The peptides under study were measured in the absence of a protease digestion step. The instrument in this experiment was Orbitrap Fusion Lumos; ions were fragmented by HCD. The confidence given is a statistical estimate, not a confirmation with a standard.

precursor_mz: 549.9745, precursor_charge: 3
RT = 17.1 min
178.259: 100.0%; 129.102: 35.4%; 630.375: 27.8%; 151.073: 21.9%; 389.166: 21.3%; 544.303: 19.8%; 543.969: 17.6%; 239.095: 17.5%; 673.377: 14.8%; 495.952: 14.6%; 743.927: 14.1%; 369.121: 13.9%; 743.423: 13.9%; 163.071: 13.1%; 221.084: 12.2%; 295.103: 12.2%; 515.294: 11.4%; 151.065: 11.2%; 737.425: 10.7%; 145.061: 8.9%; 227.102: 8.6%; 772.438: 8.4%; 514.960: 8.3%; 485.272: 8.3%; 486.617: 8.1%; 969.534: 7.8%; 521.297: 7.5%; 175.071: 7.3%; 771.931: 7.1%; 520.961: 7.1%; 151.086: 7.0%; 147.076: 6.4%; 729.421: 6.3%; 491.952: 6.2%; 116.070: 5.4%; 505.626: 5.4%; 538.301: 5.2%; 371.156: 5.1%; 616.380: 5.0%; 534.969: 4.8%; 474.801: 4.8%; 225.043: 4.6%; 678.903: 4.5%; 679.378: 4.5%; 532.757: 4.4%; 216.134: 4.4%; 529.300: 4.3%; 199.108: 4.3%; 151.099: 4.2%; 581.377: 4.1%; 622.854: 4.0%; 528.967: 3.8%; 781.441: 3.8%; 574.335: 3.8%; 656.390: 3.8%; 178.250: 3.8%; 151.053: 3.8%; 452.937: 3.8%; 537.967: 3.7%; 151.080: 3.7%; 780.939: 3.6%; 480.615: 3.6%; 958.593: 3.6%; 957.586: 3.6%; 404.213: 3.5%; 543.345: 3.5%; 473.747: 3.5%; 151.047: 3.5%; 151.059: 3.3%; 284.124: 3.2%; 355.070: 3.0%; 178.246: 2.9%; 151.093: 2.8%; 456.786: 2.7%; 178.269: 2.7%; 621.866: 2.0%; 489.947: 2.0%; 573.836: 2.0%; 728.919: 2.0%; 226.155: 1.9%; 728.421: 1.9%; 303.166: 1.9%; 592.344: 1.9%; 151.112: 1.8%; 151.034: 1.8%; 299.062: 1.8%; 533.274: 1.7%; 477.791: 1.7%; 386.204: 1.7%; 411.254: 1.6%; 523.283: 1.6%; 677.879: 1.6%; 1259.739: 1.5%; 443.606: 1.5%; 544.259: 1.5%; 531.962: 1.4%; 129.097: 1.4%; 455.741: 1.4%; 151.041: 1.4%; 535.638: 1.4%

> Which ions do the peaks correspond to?
y2-H2O at 145.061 | a2 at 147.076 | y2 at 163.071 | b2 at 175.071 | internal PEG at 284.124 | b3 at 303.166 | y4-H2O at 371.156 | b4-H2O at 386.204 | y4 at 389.166 | b4 at 404.213 | y9^2 at 485.272 | y13^3 at 491.952 | y14^3 at 520.961 | y14^3+i at 521.297 | b5-H2O at 533.274 | prec-H2O^3 at 543.969 | prec-NH3^3 at 544.303 | b10^2 at 573.836 | internal PKKNI at 581.377 | b11-NH3^2 at 621.866 | y11^2 at 622.854 | b11^2 at 630.375 | y12^2 at 673.377 | b12^2 at 678.903 | b6 at 679.378 | y13-H2O^2 at 728.421 | y13-H2O^2+i at 728.919 | y13^2 at 737.425 | b13^2 at 743.423 | b13^2+i at 743.927 | b14^2 at 771.931 | b14^2+i at 772.438 | y14^2 at 780.939 | y14^2+i at 781.441 | y9 at 969.534 | b11 at 1259.739

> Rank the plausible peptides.
SSKTFKPKKNIPEGS
Confidence in the match: firm